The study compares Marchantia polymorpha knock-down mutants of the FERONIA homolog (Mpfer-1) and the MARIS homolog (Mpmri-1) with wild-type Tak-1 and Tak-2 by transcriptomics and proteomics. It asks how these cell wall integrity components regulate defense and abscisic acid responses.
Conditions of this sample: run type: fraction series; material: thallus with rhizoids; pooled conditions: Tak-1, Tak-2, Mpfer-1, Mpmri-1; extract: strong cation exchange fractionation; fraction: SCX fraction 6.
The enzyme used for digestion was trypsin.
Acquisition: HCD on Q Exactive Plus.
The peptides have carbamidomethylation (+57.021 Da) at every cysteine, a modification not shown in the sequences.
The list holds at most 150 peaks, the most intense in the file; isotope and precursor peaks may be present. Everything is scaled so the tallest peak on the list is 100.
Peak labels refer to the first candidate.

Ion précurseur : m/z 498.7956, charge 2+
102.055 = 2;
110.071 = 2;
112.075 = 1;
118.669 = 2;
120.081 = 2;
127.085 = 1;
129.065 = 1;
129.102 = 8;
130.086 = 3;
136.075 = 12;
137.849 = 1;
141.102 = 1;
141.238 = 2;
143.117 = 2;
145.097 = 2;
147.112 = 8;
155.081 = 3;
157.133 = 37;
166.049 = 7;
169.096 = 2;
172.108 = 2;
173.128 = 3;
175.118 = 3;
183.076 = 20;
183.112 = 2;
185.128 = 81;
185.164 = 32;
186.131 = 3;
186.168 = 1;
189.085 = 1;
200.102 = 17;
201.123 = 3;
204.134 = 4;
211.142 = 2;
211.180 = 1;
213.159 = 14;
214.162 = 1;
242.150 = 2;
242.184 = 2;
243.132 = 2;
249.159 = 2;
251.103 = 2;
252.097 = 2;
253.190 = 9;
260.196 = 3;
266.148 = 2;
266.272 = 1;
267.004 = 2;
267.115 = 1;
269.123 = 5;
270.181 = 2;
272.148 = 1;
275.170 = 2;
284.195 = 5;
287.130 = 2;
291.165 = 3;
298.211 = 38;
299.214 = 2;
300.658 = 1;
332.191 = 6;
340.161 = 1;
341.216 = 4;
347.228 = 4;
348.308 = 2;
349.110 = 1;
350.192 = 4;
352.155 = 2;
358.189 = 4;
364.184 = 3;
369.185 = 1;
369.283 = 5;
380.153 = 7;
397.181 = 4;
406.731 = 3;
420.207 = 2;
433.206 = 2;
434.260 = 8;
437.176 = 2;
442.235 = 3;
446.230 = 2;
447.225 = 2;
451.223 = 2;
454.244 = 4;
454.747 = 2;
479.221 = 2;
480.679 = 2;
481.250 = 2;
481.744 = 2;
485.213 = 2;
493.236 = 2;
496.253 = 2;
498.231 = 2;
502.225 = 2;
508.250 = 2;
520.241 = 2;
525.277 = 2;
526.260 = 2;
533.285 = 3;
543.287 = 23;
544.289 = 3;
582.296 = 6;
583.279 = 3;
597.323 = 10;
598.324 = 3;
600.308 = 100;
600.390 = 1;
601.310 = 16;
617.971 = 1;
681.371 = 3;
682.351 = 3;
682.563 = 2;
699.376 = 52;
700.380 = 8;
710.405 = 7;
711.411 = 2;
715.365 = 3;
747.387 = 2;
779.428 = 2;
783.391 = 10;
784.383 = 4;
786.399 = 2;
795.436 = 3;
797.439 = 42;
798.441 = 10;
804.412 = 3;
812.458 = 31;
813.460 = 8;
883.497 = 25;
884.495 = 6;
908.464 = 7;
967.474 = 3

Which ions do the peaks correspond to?
y(1)+ (147.112), y(2)+ (204.134), y(3)+ (275.170), y(4)+ (332.191), y(5)+ (446.230), y(6)+ (543.287), y(6)++ (272.148), y(7)+ (600.308), y(7)++ (300.658), y(8)+ (699.376), y(8)++ (350.192), y(9)+ (812.458), y(9)++ (406.731), y(10)+ (883.497), b(2)+ (185.128), b(3)+ (298.211), y(1)-H2O+ (129.102), y(1)-NH3+ (130.086), y(6)-NH3+ (526.260), y(7)-NH3+ (583.279), y(8)-NH3+ (682.351), y(9)-NH3+ (795.436), a(2)+ (157.133), internal-GP-CO (127.085), internal-GA (129.065), internal-GP (155.081), internal-LV-CO (185.164), internal-LV (213.159), internal-GPN (269.123), internal-LVG (270.181), internal-ALV (284.195), internal-PNGA (340.161), internal-ALVG (341.216), internal-PNGAG (397.181), b(2)+ iso1 (186.131), internal-LV-CO iso1 (186.168), internal-LV iso1 (214.162), b(3)+ iso1 (299.214), y(6)+ iso1 (544.289), y(7)+ iso1 (601.310), y(8)+ iso1 (700.380), y(9)+ iso1 (813.460), y(10)+ iso1 (884.495)

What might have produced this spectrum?
IALVGPNGAGK 99%

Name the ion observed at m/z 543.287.
Peak at m/z 543.287, assigned y(6)+: the last 6 residues (PNGAGK), charge 1+.

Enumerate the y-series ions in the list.
y1, y2, y3, y4, y5, y6, y7, y8, y9 and y10.

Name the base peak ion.
m/z 600.308: y(7)+, the last 7 residues (GPNGAGK), charge 1+.